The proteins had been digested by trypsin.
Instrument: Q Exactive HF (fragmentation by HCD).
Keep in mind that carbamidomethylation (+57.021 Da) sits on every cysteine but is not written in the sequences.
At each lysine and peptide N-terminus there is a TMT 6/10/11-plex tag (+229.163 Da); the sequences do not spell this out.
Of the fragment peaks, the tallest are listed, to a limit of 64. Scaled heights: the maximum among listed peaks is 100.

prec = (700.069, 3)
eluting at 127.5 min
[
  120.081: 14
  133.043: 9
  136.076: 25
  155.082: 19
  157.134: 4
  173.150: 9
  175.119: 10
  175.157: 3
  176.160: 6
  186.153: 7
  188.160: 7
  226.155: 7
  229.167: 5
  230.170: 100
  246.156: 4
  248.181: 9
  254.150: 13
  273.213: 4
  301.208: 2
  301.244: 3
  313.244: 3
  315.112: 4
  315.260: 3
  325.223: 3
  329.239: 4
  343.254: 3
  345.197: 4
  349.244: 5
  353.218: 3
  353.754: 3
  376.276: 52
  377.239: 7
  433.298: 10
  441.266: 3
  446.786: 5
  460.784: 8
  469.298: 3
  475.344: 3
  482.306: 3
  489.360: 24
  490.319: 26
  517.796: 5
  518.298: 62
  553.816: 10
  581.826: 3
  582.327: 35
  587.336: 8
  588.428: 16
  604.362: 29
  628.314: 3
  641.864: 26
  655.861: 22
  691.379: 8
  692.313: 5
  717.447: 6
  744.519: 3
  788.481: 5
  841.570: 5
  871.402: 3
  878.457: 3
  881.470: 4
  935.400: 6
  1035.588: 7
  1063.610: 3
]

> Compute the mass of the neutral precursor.
2097.185 Da, where the mass equals 3 times (m/z − 1.00728).

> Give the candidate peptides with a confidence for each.
FKGEDAGFAINGGK
Conf.: 0.99

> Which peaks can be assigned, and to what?
120.081 imm. F, 230.170 intact tag, 349.244 a1, 376.276 y1, 377.239 b1, 433.298 y2, 460.784 b4(2+), 490.319 y3, 518.298 b5(2+), 553.816 b6(2+), 582.327 b7(2+), 587.336 y4-NH3, 604.362 y4, 655.861 b8(2+), 691.379 b9(2+), 717.447 y5, 788.481 y6, 1035.588 b5, 1063.610 y9